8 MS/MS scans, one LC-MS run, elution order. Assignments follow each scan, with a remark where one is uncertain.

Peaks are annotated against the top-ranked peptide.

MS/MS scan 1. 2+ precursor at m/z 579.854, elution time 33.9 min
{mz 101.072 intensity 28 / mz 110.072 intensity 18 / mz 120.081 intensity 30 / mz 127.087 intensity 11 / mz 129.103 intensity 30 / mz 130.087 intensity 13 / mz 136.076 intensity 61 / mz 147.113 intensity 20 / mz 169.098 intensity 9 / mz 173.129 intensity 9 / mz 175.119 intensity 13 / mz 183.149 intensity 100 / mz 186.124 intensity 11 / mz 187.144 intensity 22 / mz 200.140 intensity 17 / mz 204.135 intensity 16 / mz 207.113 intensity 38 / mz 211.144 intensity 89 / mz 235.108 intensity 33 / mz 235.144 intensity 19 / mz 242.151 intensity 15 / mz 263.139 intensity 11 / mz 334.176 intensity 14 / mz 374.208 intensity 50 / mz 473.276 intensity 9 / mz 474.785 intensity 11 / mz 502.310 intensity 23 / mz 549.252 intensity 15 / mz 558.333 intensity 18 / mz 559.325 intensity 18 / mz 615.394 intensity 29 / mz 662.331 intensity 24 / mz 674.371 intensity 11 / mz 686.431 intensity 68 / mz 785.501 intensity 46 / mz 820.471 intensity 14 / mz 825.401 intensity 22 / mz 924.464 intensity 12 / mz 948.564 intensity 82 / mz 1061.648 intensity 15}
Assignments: 147.113 y_1+ | 502.310 y_4+ | 615.394 y_5+ | 686.431 y_6+ | 785.501 y_7+ | 948.564 y_8+ | 474.785 y_8++ | 1061.648 y_9+ | 211.144 b_2+ | 374.208 b_3+ | 473.276 b_4+ | 129.103 y_1-H2O+ | 130.087 y_1-NH3+ | 183.149 a_2+ | 235.144 int(YV-CO) | 263.139 int(YV) | 334.176 int(YVA) | 101.072 immonium Q | 136.076 immonium Y
First choice: PLYVALAQRK
Chance of being right: 0.99
Other candidates: -
Intensity explained: 66%

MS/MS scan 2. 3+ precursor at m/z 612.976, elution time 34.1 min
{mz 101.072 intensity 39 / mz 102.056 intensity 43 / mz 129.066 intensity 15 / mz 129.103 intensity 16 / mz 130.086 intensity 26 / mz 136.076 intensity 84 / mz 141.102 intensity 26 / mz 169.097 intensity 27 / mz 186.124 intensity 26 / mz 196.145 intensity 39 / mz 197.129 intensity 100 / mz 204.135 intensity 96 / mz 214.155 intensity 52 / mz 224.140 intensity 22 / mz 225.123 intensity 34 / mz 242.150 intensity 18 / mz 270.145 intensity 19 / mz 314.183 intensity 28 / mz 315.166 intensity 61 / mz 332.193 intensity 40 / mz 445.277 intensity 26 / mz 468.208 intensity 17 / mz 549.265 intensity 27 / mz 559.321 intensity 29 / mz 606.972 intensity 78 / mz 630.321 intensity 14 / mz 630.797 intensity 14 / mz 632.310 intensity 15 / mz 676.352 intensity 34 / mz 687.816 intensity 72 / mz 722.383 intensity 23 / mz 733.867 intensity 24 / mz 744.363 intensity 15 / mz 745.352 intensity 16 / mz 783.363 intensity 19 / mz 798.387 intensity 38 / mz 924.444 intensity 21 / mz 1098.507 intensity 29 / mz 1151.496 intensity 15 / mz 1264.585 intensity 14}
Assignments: -
First choice: unidentified

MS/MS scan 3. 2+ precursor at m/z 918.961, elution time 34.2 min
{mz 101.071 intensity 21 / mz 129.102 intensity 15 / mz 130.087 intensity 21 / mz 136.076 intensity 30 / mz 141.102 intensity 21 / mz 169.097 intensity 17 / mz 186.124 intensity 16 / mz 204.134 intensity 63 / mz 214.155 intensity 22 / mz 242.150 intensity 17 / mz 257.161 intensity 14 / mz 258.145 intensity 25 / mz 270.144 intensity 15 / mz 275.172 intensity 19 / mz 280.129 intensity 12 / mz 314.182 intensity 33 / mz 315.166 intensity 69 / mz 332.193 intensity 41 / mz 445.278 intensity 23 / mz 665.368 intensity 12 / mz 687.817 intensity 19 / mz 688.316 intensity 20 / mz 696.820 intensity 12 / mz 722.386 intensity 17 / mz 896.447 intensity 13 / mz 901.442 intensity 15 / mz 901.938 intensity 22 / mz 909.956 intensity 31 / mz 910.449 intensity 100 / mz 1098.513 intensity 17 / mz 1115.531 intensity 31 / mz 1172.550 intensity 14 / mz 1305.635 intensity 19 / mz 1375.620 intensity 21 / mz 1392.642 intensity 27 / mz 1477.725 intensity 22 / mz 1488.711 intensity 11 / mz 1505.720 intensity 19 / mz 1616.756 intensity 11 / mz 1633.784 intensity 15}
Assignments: -
First choice: no confident match

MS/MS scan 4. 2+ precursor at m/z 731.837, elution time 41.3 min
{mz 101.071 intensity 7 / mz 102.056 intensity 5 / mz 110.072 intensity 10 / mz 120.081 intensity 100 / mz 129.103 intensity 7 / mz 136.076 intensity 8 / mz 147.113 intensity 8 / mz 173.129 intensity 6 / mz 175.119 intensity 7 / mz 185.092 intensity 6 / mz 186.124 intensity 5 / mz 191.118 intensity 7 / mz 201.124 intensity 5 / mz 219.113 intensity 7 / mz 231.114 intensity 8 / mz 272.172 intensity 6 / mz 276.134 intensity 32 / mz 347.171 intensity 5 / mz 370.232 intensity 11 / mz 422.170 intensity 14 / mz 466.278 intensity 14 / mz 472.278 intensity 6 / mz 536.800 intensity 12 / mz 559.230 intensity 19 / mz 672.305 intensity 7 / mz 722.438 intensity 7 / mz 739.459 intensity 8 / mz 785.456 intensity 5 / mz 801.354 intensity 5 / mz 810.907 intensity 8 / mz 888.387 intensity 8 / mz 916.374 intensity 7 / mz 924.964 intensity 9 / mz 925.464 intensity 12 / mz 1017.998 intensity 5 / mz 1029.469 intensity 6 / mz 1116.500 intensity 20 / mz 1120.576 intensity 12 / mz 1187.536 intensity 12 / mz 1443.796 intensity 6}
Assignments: 147.113 y_1+ | 422.170 y_3+ | 559.230 y_4+ | 801.354 y_6+ | 1029.469 y_8+ | 1116.500 y_9+ | 1187.536 y_10+ | 276.134 b_3+ | 347.171 b_4+ | 129.103 y_1-H2O+ | 101.071 a_2+ | 173.129 int(SL-CO) | 191.118 int(AF-CO) | 201.124 int(SL) | 219.113 int(AF) | 102.056 immonium E | 110.072 immonium H | 120.081 immonium F
First choice: GAFASLS(fo)ELHC(cam)DK
Chance of being right: 0.75
Other candidates: GAFAS(fo)LSELHC(cam)DK (confidence 0.10)
The fragments leave the site open.

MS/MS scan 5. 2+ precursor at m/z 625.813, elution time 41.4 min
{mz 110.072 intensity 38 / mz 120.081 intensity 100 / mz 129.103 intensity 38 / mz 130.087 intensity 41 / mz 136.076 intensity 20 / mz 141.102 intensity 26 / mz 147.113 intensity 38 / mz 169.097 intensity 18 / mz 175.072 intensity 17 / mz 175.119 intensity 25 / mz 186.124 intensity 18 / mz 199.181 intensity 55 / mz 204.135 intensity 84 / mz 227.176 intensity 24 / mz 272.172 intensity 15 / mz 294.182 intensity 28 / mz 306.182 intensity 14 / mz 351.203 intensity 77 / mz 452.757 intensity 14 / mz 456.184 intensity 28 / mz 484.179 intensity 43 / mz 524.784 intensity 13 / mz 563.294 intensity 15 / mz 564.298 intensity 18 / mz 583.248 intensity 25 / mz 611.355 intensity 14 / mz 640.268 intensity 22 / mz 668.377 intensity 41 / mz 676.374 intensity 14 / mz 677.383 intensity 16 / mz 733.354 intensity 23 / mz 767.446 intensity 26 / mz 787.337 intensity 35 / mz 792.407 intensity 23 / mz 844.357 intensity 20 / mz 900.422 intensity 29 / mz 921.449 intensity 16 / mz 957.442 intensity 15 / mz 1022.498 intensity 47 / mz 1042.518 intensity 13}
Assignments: -
First choice: unassigned

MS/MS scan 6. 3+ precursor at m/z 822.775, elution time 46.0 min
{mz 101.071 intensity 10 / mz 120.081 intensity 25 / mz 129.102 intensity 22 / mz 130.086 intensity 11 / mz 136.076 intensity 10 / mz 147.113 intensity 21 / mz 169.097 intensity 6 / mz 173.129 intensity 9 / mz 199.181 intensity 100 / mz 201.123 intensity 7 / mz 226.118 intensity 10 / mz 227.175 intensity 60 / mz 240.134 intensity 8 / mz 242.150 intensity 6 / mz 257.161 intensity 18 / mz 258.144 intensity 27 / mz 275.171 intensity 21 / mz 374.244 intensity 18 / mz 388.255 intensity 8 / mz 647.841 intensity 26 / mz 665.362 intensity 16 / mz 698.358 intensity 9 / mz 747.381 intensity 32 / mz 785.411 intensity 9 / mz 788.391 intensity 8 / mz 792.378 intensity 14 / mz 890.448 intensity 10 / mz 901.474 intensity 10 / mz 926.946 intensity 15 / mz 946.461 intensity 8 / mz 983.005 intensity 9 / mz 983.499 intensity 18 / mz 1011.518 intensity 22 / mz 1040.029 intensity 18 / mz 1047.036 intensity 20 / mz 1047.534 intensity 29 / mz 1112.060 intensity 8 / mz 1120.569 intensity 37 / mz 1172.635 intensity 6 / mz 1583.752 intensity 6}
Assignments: 147.113 y_1+ | 275.171 y_2+ | 388.255 y_3+ | 665.362 y_5+ | 647.841 y_11++ | 890.448 y_15++ | 1011.518 y_17++ | 1047.036 y_18++ | 698.358 y_18+++ | 1120.569 y_19++ | 747.381 y_19+++ | 227.175 b_2+ | 374.244 b_3+ | 1172.635 b_10+ | 901.474 b_16++ | 983.005 b_17++ | 1040.029 b_18++ | 129.102 y_1-H2O+ | 130.086 y_1-NH3+ | 257.161 y_2-H2O+ | 258.144 y_2-NH3+ | 1112.060 y_19-NH3++ | 199.181 a_2+ | 173.129 int(LS-CO) | 201.123 int(LS) | 242.150 int(QL) | 101.071 immonium Q | 120.081 immonium F | 136.076 immonium Y | 983.499 b_17++ isotope | 1047.534 y_18++ isotope
First choice: LIFAGK(cam)QLEDGRTLSDYNIQK
Chance of being right: 0.65
Other candidates: LIFAGKQLED(cam)GRTLSDYNIQK (confidence 0.05)
The fragments leave the site open.

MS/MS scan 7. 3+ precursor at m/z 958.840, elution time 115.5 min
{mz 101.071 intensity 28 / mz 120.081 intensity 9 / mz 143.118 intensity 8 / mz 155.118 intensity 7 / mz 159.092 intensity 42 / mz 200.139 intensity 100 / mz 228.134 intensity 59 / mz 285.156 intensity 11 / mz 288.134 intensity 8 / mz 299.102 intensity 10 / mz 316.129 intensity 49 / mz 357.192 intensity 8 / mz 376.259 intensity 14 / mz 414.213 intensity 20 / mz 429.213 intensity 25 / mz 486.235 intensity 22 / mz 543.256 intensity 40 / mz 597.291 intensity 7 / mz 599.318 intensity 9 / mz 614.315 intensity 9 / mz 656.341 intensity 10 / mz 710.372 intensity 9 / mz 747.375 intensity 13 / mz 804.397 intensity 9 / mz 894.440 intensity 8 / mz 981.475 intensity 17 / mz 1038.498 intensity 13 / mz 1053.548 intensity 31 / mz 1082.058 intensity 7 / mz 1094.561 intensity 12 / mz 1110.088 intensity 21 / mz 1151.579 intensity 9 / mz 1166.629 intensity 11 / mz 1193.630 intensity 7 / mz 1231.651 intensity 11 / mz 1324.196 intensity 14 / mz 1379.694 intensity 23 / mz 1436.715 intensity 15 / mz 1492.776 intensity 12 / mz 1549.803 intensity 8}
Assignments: 747.375 y_7+ | 894.440 y_8+ | 981.475 y_9+ | 1094.561 y_10+ | 1193.630 y_11+ | 1379.694 y_13+ | 1492.776 y_14+ | 1053.548 y_20++ | 1110.088 y_21++ | 1166.629 y_22++ | 1324.196 y_24++ | 228.134 b_2+ | 414.213 b_3+ | 543.256 b_4+ | 656.341 b_5+ | 101.071 a_1+ | 200.139 a_2+ | 285.156 int(LGN) | 288.134 int(WE-CO) | 316.129 int(WE) | 429.213 int(WEI) | 120.081 immonium F | 159.092 immonium W
First choice: (cam)-AVWEILGNLSEILGEVLSFGGNRTDK
Chance of being right: 0.35
Other candidates: -

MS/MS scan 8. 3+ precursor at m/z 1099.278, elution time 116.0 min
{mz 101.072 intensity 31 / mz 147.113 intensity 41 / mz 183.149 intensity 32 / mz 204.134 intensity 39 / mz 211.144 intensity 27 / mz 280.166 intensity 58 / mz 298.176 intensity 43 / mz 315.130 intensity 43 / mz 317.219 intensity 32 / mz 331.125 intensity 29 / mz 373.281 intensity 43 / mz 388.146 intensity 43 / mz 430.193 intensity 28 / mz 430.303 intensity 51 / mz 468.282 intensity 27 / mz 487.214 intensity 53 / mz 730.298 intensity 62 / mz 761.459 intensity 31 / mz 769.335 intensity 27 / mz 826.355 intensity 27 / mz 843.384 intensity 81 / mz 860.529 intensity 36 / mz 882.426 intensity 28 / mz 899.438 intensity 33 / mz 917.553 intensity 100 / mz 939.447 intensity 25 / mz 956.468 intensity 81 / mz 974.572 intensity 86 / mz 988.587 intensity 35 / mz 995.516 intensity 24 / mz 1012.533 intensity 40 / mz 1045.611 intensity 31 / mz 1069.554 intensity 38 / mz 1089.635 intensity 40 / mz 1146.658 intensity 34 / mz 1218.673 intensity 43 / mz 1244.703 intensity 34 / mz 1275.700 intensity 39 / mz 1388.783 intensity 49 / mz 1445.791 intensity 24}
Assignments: -
First choice: not identified

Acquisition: The study covers Homo sapiens and Mus musculus. Recorded for this sample: strain: AsPC-1 (pancreatic cancer cell line); material: exosomes from cell culture supernatant; extract: sequential ultracentrifugation, tryptic digest. Enzyme: trypsin. Fragmentation was carried out by HCD.